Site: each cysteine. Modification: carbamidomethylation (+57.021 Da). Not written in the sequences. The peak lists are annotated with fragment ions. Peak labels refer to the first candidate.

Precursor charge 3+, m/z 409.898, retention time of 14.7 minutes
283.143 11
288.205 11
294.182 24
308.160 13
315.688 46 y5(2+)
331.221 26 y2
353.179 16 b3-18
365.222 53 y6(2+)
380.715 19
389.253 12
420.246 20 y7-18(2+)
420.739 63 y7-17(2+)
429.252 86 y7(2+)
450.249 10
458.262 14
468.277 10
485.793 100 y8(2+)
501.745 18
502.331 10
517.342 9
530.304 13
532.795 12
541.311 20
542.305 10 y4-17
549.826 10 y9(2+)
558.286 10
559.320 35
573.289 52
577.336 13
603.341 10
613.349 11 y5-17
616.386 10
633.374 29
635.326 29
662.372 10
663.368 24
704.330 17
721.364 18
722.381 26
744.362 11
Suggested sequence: EQIQVALDRR, 0.99
Mods: none
Formula: C51H90N18O17
Monoisotopic mass: 1226.6731 Da
Cleavages seen: 6 of 9
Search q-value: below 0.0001
Protein's organism: Myxococcus xanthus
Observed mass: 1226.672 Da

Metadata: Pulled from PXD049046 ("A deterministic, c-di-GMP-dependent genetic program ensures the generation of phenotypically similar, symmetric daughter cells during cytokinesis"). Organism of origin: Myxococcus xanthus. Cells with biotin 100 µM and cephalexin 35 µg/ml for 4 h; RIPA lysis, streptavidin bead enrichment, on-bead trypsin digest, C18 desalting; nanoLC C18 40 min gradient, Orbitrap Exploris 480, data-dependent acquisition. Sample details: material: cells; treatment: biotin 100 µM and cephalexin 35 µg/ml; time: 4 h; medium: 1% CTT liquid medium; extract: streptavidin enrichment of biotinylated proteins, on-bead tryptic digest. Digested with trypsin. Acquisition: HCD on Orbitrap Exploris 480.